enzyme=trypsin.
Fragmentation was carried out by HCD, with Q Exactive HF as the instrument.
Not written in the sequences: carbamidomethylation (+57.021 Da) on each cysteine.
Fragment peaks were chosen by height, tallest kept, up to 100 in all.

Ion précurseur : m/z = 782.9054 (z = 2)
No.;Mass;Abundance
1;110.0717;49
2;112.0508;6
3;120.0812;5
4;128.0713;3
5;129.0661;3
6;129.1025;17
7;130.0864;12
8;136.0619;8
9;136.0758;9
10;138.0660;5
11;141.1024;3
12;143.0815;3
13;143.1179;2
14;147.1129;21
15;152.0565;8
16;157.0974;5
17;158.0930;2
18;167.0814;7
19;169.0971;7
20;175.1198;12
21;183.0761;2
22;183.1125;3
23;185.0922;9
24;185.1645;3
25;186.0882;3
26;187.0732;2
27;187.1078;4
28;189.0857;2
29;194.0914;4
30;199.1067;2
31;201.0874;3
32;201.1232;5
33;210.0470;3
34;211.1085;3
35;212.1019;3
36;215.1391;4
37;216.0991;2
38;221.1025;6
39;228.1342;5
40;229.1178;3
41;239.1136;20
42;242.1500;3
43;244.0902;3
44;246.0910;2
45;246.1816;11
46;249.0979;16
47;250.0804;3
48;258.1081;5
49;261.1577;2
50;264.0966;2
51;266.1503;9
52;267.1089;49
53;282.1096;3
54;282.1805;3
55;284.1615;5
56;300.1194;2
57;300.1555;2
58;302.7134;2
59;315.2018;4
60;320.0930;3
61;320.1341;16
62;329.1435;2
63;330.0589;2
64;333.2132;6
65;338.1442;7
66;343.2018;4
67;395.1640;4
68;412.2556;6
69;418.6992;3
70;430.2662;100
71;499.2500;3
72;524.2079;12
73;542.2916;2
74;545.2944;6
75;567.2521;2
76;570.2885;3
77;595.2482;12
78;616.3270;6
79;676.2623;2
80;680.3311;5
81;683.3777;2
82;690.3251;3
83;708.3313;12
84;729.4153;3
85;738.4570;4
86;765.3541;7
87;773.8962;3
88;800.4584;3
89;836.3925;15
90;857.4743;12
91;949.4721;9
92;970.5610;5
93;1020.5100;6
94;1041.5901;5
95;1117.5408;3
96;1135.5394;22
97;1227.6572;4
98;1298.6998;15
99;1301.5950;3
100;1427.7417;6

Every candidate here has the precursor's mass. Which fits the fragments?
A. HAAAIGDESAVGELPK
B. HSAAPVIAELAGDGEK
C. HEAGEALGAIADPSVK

C.

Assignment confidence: very high, 99%
Matched peaks: imm(H) (110.0717), int AG (129.0661), y1-H2O (129.1025), y1-NH3 (130.0864), y1 (147.1129), int PS-CO (157.0974), int PS-H2O (167.0814), int SV-H2O (169.0971), int EA-H2O (183.0761), int PS (185.0922), int GE (187.0732), int SV (187.1078), int EA (201.0874), a2 (239.1136), int ALG (242.1500), y2 (246.1816), b2-H2O (249.0979), int EAG (258.1081), int PSV-H2O (266.1503), b2 (267.1089), int DPS-H2O (282.1096), int PSV (284.1615), int DPS (300.1194), int IAD (300.1555), y3-H2O (315.2018), b3-H2O (320.1341), int AGEA (329.1435), y3 (333.2132), b3 (338.1442), b4 (395.1640), y4-H2O (412.2556), b9 2+ (418.6992), y4 (430.2662), b5 (524.2079), y5 (545.2944), a6 (567.2521), b6 (595.2482), y6 (616.3270), b7-H2O (690.3251), b7 (708.3313), y7 (729.4153), b8 (765.3541), precursor-H2O 2+ (773.8962), y8 (800.4584), b9 (836.3925), y9 (857.4743), b10 (949.4721), y10 (970.5610), b11 (1020.5100), y11 (1041.5901), b12 (1135.5394), y13 (1227.6572), y14 (1298.6998), y15 (1427.7417)